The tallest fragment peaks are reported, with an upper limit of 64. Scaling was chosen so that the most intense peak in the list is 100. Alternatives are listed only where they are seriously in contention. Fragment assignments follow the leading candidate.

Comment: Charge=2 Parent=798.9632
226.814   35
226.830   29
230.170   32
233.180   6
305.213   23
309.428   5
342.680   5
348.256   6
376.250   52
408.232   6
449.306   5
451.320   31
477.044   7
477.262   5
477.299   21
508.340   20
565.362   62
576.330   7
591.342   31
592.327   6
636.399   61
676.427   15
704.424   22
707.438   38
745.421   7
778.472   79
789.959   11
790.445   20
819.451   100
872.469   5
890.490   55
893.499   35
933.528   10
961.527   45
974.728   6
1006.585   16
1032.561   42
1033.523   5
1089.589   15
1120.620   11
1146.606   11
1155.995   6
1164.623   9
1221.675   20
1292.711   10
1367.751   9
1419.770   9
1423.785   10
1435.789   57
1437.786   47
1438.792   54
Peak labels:
* 305.21 = tag ion
* 348.26 = a1
* 376.25 = b1
* 449.31 = a2
* 451.32 = y1
* 477.30 = b2
* 508.34 = y2
* 565.36 = y3
* 591.34 = b3
* 636.40 = y4
* 676.43 = a4
* 704.42 = b4
* 707.44 = y5
* 778.47 = y6
* 789.96 = prec-H2O++
* 790.45 = prec-NH3++
* 819.45 = b5
* 890.49 = b6
* 893.50 = y7
* 933.53 = a7
* 961.53 = b7
* 1006.59 = y8
* 1032.56 = b8
* 1089.59 = b9
* 1120.62 = y9
* 1146.61 = b10
* 1221.68 = y10
Proposed peptide: [TMTpro]-ATNLDAAAGGK[TMTpro] (99%)
Modifications: a TMTpro tag on the N-terminus and a TMTpro tag on K11 | Molecular formula: C56[13C]14H119N15[15N]4O22 | Precursor mass error: -0.6 ppm | Explained intensity: 69% | Cleavages seen: 10 of 10 | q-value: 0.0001 | Protein match: Putative lipoprotein (Bd0296, Q6MR05) | Location: 279-289 | Taxon: Bdellovibrio bacteriovorus

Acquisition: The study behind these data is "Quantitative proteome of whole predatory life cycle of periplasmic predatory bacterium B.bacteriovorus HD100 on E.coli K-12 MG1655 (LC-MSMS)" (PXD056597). This sample is of Bdellovibrio bacteriovorus HD100 origin. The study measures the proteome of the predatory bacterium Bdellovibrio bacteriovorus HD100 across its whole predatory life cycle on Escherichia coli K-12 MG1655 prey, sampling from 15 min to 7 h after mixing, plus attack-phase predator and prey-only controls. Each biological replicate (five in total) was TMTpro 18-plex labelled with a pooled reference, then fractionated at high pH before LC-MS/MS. Recorded for this sample: strain: HD100 and K-12 MG1655; material: cell pellet; genotype: wild type; medium: Ca/HEPES buffer. The peptides result from digestion with trypsin. Tandem mass spectra were obtained on Orbitrap Fusion Lumos.